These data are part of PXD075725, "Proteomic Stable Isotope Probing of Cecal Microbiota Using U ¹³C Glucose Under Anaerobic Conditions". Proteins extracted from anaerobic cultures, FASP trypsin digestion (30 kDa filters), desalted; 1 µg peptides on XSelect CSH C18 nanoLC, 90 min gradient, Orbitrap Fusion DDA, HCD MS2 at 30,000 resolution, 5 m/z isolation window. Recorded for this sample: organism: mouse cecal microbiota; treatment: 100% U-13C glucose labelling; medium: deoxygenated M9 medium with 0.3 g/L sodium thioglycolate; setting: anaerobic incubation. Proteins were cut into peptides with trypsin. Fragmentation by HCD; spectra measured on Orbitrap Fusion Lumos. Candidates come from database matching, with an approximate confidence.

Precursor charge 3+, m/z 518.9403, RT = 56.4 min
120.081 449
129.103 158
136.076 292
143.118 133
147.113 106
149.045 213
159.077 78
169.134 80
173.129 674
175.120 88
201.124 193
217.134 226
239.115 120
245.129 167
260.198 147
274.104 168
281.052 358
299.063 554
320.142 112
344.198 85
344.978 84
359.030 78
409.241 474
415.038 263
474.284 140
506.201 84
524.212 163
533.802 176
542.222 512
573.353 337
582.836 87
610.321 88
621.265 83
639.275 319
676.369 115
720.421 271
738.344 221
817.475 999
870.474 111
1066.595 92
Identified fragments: F immonium at 120.081, y1 at 175.120, internal PF-CO at 217.134, b2 at 239.115, internal PF at 245.129, b6++ at 320.142, internal VPF at 344.198, y6++ at 409.241, y3 at 474.284, b5-H2O at 524.212, b5 at 542.222, y4 at 573.353, b6-H2O at 621.265, b6 at 639.275, y5 at 720.421, b7 at 738.344, y6 at 817.475
Interpretation: THTSDPVPFVIWR (confident)
Modifications: none; Calculated mass: 1553.7991 Da; Mass error: +0.0 ppm; Share of listed intensity explained: 52%; Cleavages seen: 8 of 12; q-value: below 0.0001; Neutral mass: 1553.799 Da